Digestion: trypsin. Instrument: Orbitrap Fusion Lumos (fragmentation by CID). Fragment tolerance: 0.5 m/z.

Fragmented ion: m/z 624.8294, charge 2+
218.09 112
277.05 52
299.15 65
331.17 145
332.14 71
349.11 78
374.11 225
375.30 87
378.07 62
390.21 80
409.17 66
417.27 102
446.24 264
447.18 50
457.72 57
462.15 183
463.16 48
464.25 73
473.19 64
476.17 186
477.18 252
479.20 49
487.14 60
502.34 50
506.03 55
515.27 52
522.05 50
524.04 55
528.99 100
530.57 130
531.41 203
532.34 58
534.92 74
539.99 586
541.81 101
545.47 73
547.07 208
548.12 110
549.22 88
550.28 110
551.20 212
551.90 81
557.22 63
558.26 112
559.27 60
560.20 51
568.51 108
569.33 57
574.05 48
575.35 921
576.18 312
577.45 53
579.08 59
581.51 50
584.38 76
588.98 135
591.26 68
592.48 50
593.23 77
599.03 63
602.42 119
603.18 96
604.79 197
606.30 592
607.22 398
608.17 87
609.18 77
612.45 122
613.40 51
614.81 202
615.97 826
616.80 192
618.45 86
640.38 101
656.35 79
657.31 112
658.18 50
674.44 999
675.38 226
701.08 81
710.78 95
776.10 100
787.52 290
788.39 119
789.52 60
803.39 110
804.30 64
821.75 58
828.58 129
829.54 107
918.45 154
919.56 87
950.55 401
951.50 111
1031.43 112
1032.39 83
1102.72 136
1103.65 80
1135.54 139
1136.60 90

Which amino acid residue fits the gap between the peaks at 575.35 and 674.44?
The separation is 99.09, consistent with valine (V) at residue mass 99.07.

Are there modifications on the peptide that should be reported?
Yes, the peptide bears dioxidation on M4.

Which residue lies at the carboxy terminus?
Lysine, i.e. K.

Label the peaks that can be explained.
218.09 y_2, 331.17 y_3, 446.24 y_4, 575.35 y_5, 674.44 y_6, 787.52 y_7, 950.55 y_8, 539.99 y_9++, 1135.54 y_10, 568.51 y_10++, 299.15 b_3, 462.15 b_4, 803.39 b_7, 918.45 b_8, 1031.43 b_9, 1102.72 b_10, 558.26 b_5-NH3, 657.31 b_6-NH3 or y_6-NH3, 615.97 p-H2O++, 447.18 y_4 M+1, 463.16 b_4 M+1, 576.18 y_5 M+1, 675.38 y_6 M+1, 788.39 y_7 M+1, 804.30 b_7 M+1, 919.56 b_8 M+1, 951.50 y_8 M+1, 1032.39 b_9 M+1, 1103.65 b_10 M+1, 1136.60 y_10 M+1

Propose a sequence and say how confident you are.
LGQM(+31.99)LVEDIAK
Reliability: fairly high

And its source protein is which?
Glutathione hydrolase 5 proenzyme (GGT5, P36269, Homo sapiens), residues 240 to 250.

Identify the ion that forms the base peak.
At m/z 674.44 the ion is y_6, which denotes the last 6 residues (VEDIAK), charge 1+.

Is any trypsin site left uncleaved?
None.